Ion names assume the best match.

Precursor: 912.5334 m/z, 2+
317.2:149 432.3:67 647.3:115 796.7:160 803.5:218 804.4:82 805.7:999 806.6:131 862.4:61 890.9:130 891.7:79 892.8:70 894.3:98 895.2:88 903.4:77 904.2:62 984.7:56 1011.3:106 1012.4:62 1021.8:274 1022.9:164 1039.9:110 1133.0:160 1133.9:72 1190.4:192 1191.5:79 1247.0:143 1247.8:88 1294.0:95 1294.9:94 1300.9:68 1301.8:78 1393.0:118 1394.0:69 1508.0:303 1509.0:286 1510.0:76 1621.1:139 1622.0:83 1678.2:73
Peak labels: 317.2 -> y3, 432.3 -> y4, 803.5 -> y8, 1300.9 -> y12, 805.7 -> y15++, 862.4 -> y16++, 1021.8 -> b9, 1294.0 -> b12, 1393.0 -> b13, 1508.0 -> b14, 1621.1 -> b15, 1678.2 -> b16, 796.7 -> y15-H2O++, 804.4 -> y8 13C, 1022.9 -> b9 13C, 1294.9 -> b12 13C, 1394.0 -> b13 13C, 1509.0 -> b14 13C, 1622.0 -> b15 13C
Call: TLPLVVRLEGTNVDLGK 0.99
Chemical formula: C81H142N22O25; Precursor error: +0.3 ppm; Backbone bonds with an ion: 9 of 16; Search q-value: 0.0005; Peptide ends: one end was not made by the enzyme; Order not fixed by the main ion series: P3-V5, V6-E9, G10-N12

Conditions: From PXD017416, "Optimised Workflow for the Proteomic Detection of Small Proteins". organism=Bacillus subtilis subsp. subtilis str. 168. The sample: strain: 168 trp+; material: cells (intracellular proteins); extract: Lys-C digest; method: LTQ Orbitrap Elite, CID. Which fragmentation method? CID. Fragments were measured at unit resolution, so match them within 0.5 m/z.